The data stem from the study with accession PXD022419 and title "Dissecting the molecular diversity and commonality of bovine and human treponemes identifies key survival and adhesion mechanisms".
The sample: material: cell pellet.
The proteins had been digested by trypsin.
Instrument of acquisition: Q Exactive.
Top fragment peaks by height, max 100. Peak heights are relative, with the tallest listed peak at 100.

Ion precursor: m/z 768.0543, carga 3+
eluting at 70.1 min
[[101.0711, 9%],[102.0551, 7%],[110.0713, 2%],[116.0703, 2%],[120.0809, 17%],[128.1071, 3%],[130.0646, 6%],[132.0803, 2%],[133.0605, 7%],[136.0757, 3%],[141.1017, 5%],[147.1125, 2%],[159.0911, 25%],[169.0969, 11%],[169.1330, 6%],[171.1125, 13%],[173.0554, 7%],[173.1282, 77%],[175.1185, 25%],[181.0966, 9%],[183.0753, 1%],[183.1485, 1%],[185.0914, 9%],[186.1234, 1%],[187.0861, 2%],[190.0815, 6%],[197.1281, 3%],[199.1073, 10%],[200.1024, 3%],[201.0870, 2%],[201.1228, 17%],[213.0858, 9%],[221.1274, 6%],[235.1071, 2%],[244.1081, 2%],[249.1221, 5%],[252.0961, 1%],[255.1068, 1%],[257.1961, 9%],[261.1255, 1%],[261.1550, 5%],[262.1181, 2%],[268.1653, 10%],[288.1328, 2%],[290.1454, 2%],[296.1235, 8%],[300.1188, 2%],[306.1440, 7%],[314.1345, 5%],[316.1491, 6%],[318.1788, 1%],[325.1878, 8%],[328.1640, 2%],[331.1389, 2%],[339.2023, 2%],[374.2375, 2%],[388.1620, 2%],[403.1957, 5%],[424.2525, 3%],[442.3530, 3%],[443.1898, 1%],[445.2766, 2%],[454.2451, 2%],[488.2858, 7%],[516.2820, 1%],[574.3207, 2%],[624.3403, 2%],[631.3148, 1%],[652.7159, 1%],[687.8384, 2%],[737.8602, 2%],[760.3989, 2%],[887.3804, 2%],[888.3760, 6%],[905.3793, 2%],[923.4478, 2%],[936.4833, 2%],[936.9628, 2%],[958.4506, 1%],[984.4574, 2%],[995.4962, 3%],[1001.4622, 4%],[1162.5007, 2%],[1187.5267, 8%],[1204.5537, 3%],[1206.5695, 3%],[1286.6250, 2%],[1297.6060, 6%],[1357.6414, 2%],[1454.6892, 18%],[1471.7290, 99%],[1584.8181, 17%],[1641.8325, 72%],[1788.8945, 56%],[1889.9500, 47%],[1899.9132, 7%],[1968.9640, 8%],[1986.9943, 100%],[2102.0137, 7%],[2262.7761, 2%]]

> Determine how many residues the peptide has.
20 residues in total.

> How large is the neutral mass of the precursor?
2301.141 Da, where the mass equals 3 times (m/z − 1.00728).

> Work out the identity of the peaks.
175.1185 [y1] | 290.1454 [y2] | 1204.5537 [y9] | 687.8384 [y11^2] | 1471.7290 [y12] | 1584.8181 [y13] | 1641.8325 [y14] | 1788.8945 [y15] | 1889.9500 [y16] | 1986.9943 [y17] | 2102.0137 [y18] | 201.1228 [b2] | 316.1491 [b3] | 888.3760 [y7-17] | 1001.4622 [y8-17] | 1187.5267 [y9-17] | 1357.6414 [y11-17] | 1454.6892 [y12-17] | 936.9628 [y16-17^2] | 1968.9640 [y17-18] | 173.1282 [a2] | 141.1017 [internal PA-28] | 169.0969 [internal PA] | 171.1125 [internal GL] | 181.0966 [internal PT-18] | 185.0914 [internal DP-28] | 199.1073 [internal PT] | 213.0858 [internal DP] | 221.1274 [internal TF-28] | 249.1221 [internal TF] | 268.1653 [internal GLP] | 288.1328 [internal TFG-18] | 296.1235 [internal DPT-18] | 306.1440 [internal TFG] | 314.1345 [internal DPT] | 318.1788 [internal FGL] | 339.2023 [internal GLPA] | 403.1957 [internal PTFG] | 454.2451 [internal PAVW] | 516.2820 [internal PTFGL] | 102.0551 [Imm-E] | 120.0809 [Imm-F] | 159.0911 [Imm-W]

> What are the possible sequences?
TVDPTFGLPAVWISEENRDR
Conf.: high

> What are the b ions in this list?
b2 and b3.

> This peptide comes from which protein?
Flagellar biosynthesis protein FlhA (flhA, A0AA87TEL3, Treponema medium), residues 454 to 473.